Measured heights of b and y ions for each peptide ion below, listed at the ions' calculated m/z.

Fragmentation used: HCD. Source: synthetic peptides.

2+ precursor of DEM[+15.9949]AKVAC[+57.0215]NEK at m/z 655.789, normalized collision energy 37
147.113; I=100.0 [y1] / 245.077; I=81.3 [b2] / 392.112; I=46.8 [b3] / 550.229; I=24.4 [y4] / 621.266; I=57.8 [y5] / 720.334; I=93.8 [y6]
848.429; I=38.3 [y7] / 919.467; I=42.1 [y8] / 1164.466; I=26.5 [b10]

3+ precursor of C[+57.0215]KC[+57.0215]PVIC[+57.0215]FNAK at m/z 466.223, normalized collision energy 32
147.113; I=21.6 [y1] / 218.150; I=16.2 [y2] / 225.085; I=4.9 [b3++] / 240.134; I=5.1 [y4++] / 273.612; I=14.8 [b4++] / 289.133; I=18.4 [b2]
320.150; I=4.2 [y5++] / 323.146; I=3.8 [b5++] / 332.193; I=27.7 [y3] / 376.692; I=2.7 [y6++] / 449.164; I=100.0 [b3] / 479.261; I=40.1 [y4]
546.216; I=20.4 [b4] / 639.292; I=99.4 [y5] / 645.285; I=34.4 [b5] / 752.376; I=72.4 [y6] / 758.369; I=4.0 [b6] / 851.444; I=1.6 [y7]

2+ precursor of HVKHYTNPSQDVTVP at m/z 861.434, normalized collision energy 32
116.071; I=12.2 [y1] / 215.139; I=7.5 [y2] / 237.135; I=25.7 [b2] / 532.767; I=7.4 [b9++] / 596.797; I=17.8 [b10++] / 654.310; I=77.9 [b11++]
703.844; I=38.8 [b12++] / 745.373; I=100.0 [y7] / 754.368; I=38.6 [b13++] / 766.399; I=6.3 [b6] / 803.902; I=23.0 [b14++] / 880.442; I=31.7 [b7]
1307.613; I=7.5 [b11]

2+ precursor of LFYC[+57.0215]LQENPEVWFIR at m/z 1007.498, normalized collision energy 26
175.119; I=14.1 [y1] / 261.160; I=24.3 [b2] / 288.203; I=15.5 [y2] / 424.223; I=11.5 [b3] / 435.271; I=42.7 [y3] / 584.254; I=18.5 [b4]
621.351; I=66.1 [y4] / 659.333; I=1.3 [y10++] / 697.338; I=13.0 [b5] / 715.875; I=1.4 [y11++] / 720.419; I=13.2 [y5] / 795.890; I=6.2 [y12++]
825.396; I=14.3 [b6] / 849.462; I=3.6 [y6] / 877.422; I=15.4 [y13++] / 946.515; I=100.0 [y7] / 950.956; I=1.9 [y14++] / 954.439; I=18.2 [b7]
1060.557; I=52.6 [y8] / 1068.482; I=16.5 [b8] / 1189.600; I=47.7 [y9] / 1294.577; I=3.5 [b10] / 1317.659; I=41.8 [y10] / 1393.646; I=6.2 [b11]
1430.743; I=17.7 [y11] / 1579.725; I=2.0 [b12] / 1590.773; I=6.7 [y12] / 1753.837; I=2.1 [y13]

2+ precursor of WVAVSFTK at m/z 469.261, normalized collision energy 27
147.113; I=7.7 [y1] / 248.160; I=8.0 [y2] / 286.155; I=18.4 [b2] / 357.192; I=2.5 [b3] / 395.229; I=2.8 [y3] / 482.261; I=12.6 [y4]
581.329; I=14.9 [y5] / 652.366; I=100.0 [y6] / 751.435; I=32.0 [y7]

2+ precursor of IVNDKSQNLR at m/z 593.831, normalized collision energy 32
175.119; I=14.2 [y1] / 213.160; I=32.8 [b2] / 288.203; I=4.2 [y2] / 327.203; I=6.5 [b3] / 373.219; I=9.4 [y6++] / 430.733; I=8.4 [y7++]
442.230; I=7.5 [b4] / 487.754; I=61.4 [y8++] / 530.305; I=14.1 [y4] / 537.289; I=62.6 [y9++] / 617.337; I=70.6 [y5] / 745.432; I=37.6 [y6]
860.458; I=27.3 [y7] / 974.501; I=100.0 [y8] / 1073.570; I=7.5 [y9]

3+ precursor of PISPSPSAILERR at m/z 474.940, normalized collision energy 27
166.114; I=1.1 [y2++] / 175.119; I=1.0 [y1] / 211.144; I=9.6 [b2] / 298.176; I=5.1 [b3] / 331.220; I=1.9 [y2] / 460.263; I=0.1 [y3]
471.280; I=2.9 [y8++] / 514.796; I=2.8 [y9++] / 563.322; I=28.4 [y10++] / 573.347; I=0.4 [y4] / 606.838; I=100.0 [y11++] / 663.380; I=21.5 [y12++]
737.383; I=0.4 [b8] / 941.553; I=0.3 [y8] / 1028.585; I=0.2 [y9] / 1092.594; I=0.1 [b11]

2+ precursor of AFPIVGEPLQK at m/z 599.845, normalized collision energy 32
147.113; I=8.1 [y1] / 219.113; I=9.4 [b2] / 275.171; I=4.9 [y2] / 316.166; I=5.4 [b3] / 388.255; I=1.0 [y3] / 429.250; I=2.3 [b4]
442.266; I=1.1 [y8++] / 485.308; I=35.9 [y4] / 490.792; I=79.3 [y9++] / 528.318; I=1.2 [b5] / 564.327; I=2.6 [y10++] / 585.340; I=0.6 [b6]
614.351; I=2.9 [y5] / 671.372; I=46.4 [y6] / 714.382; I=0.6 [b7] / 770.441; I=100.0 [y7] / 811.435; I=2.5 [b8] / 883.525; I=18.5 [y8]
980.578; I=27.1 [y9]

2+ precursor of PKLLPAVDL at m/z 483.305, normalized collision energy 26
132.102; I=38.0 [y1] / 226.155; I=10.4 [b2] / 247.129; I=100.0 [y2] / 310.710; I=4.9 [b6++] / 339.239; I=11.3 [b3] / 346.197; I=7.9 [y3]
360.244; I=13.5 [b7++] / 417.234; I=2.5 [y4] / 417.758; I=65.2 [b8++] / 452.323; I=49.4 [b4] / 514.287; I=48.3 [y5] / 549.376; I=3.1 [b5]
620.413; I=30.7 [b6] / 627.371; I=4.3 [y6] / 719.481; I=97.2 [b7] / 834.508; I=51.6 [b8] / 868.550; I=3.6 [y8]

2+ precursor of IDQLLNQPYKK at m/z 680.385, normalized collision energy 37
147.113; I=44.7 [y1] / 229.118; I=16.9 [b2] / 275.208; I=33.3 [y2] / 357.177; I=93.0 [b3] / 389.216; I=38.3 [y6++] / 438.271; I=11.2 [y3]
470.261; I=16.3 [b4] / 535.324; I=100.0 [y4] / 777.425; I=50.8 [y6] / 890.509; I=57.5 [y7] / 1003.594; I=33.2 [y8]

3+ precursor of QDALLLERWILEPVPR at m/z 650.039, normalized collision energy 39
175.119; I=15.1 [y1] / 234.650; I=3.6 [y4++] / 244.093; I=17.0 [b2] / 272.172; I=31.0 [y2] / 299.171; I=0.6 [y5++] / 315.130; I=16.9 [b3]
371.240; I=3.2 [y3] / 412.255; I=0.8 [y7++] / 428.214; I=2.0 [b4] / 468.293; I=100.0 [y4] / 541.298; I=1.2 [b5] / 583.346; I=16.2 [y9++]
597.336; I=17.4 [y5] / 647.867; I=16.4 [y10++] / 704.409; I=46.8 [y11++] / 710.420; I=32.1 [y6] / 760.951; I=56.5 [y12++] / 817.493; I=21.9 [y13++]
823.504; I=12.6 [y7] / 853.012; I=32.2 [y14++] / 910.525; I=11.6 [y15++] / 939.526; I=2.3 [b8] / 1009.583; I=15.6 [y8] / 1125.605; I=1.1 [b9]

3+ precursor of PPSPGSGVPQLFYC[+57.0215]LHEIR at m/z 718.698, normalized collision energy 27
175.119; I=14.4 [y1] / 195.113; I=4.6 [b2] / 277.656; I=8.4 [y4++] / 282.145; I=17.7 [b3] / 288.203; I=26.4 [y2] / 334.198; I=5.2 [y5++]
414.213; I=14.1 [y6++] / 417.246; I=19.3 [y3] / 495.745; I=24.0 [y7++] / 523.251; I=1.6 [b6] / 554.305; I=31.5 [y4] / 569.279; I=24.5 [y8++]
580.273; I=9.4 [b7] / 625.821; I=12.0 [y9++] / 667.389; I=20.3 [y5] / 679.341; I=100.0 [b8] / 738.377; I=49.1 [y11++] / 827.419; I=41.6 [y6]
869.424; I=7.1 [b16++] / 888.448; I=5.5 [y15++] / 904.452; I=48.6 [b10] / 933.946; I=13.6 [b17++] / 936.975; I=12.2 [y16++] / 980.491; I=5.1 [y17++]
990.483; I=49.3 [y7] / 990.488; I=49.3 [b18++] / 1017.536; I=24.5 [b11] / 1029.017; I=5.8 [y18++] / 1137.551; I=31.6 [y8] / 1164.605; I=9.5 [b12]
1250.635; I=14.8 [y9] / 1378.694; I=3.9 [y10] / 1475.746; I=5.0 [y11]

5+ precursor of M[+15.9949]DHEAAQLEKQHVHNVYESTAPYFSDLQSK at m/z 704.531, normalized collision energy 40
147.113; I=41.4 [y1] / 234.145; I=50.9 [y2] / 263.070; I=9.3 [b2] / 336.126; I=21.7 [b6++] / 362.203; I=29.2 [y3] / 400.129; I=17.8 [b3]
475.287; I=39.2 [y4] / 529.171; I=26.7 [b4] / 542.769; I=17.5 [y9++] / 557.595; I=21.9 [b14+++] / 590.314; I=27.4 [y5] / 595.609; I=100.0 [b15+++]
600.208; I=23.0 [b5] / 628.632; I=62.6 [b16+++] / 649.296; I=7.8 [b11++] / 671.245; I=26.9 [b6] / 677.346; I=85.0 [y6] / 682.987; I=13.3 [b17+++]
717.825; I=10.3 [b12++] / 726.001; I=17.4 [b18+++] / 767.359; I=18.5 [b13++] / 799.304; I=36.8 [b7] / 824.415; I=78.1 [y7] / 835.889; I=12.1 [b14++]
892.910; I=22.0 [b15++] / 942.445; I=12.2 [b16++] / 987.478; I=38.3 [y8] / 1041.431; I=9.0 [b9] / 1084.531; I=21.4 [y9]